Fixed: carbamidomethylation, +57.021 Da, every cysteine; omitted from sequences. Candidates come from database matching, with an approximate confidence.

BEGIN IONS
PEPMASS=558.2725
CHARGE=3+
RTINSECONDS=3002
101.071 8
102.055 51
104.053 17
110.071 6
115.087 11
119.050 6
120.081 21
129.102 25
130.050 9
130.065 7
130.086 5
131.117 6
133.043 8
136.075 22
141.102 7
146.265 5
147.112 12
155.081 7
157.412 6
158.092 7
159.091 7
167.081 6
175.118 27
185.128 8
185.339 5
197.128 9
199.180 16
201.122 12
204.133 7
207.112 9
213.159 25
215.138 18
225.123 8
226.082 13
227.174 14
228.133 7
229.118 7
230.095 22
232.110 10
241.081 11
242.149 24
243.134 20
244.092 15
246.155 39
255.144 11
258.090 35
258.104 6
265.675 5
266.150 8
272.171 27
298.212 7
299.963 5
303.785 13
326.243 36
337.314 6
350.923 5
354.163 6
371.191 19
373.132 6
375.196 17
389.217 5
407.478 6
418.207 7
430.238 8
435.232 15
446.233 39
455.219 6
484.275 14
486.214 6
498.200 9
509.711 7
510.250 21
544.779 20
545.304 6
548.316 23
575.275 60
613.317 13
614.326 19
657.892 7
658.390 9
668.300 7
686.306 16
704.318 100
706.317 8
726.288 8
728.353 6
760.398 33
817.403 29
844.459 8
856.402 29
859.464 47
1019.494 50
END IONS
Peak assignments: 175.118 is y1, 246.155 is y2, 375.196 is y3, 446.233 is y4, 575.275 is y5, 704.318 is y6, 817.403 is y7, 242.149 is b2, 371.191 is b3, 484.275 is b4, 613.317 is b5, 856.402 is b7, 158.092 is y1-NH3, 686.306 is y6-H2O, 225.123 is b2-NH3, 354.163 is b3-NH3, 373.132 is internal-ENE, 486.214 is internal-ELEN, 101.071 is immonium Q, 102.055 is immonium E
Candidate peptides:
- LQELENELEEAEAR, confident, 99%
Mods: none
Error: +0.3 ppm
Share of listed intensity explained: 36%
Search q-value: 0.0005
Observed mass: 1671.796 Da

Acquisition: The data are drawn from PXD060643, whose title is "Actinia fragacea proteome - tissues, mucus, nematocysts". The sample derives from Actinia fragacea. The sample: extract: SDT buffer protein extract, trypsin digest. Proteins were subjected to digestion with trypsin. Spectra were recorded on Q Exactive HF using HCD fragmentation.